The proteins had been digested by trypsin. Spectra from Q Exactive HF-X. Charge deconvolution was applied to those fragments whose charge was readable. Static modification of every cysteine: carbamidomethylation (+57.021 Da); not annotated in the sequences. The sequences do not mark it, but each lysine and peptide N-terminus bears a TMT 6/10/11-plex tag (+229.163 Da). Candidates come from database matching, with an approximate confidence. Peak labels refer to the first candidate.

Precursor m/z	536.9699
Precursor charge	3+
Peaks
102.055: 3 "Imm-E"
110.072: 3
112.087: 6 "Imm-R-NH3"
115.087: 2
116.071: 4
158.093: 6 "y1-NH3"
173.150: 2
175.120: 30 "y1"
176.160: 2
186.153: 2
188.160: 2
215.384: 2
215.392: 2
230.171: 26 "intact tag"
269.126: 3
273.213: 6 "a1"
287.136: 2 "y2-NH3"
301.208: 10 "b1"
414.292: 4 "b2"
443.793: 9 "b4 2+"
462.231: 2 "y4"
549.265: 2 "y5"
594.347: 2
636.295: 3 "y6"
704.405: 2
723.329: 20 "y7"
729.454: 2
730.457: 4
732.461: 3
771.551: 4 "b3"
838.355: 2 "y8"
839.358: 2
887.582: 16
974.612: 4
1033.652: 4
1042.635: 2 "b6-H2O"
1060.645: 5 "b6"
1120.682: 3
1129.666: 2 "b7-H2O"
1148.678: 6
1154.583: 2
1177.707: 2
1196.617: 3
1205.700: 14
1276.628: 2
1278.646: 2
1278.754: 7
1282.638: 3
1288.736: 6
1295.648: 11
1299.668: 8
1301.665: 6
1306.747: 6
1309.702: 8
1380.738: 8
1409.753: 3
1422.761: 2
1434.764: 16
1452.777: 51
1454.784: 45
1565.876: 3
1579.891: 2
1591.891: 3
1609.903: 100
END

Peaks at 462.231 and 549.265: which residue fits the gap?
The spacing of 87.034 matches serine (S), whose residue mass is 87.032.

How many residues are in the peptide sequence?
Peptide length = 11 residues.

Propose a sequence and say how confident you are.
ALKDSSSGTER [high, 99%]

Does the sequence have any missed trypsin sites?
1 missed, following K3.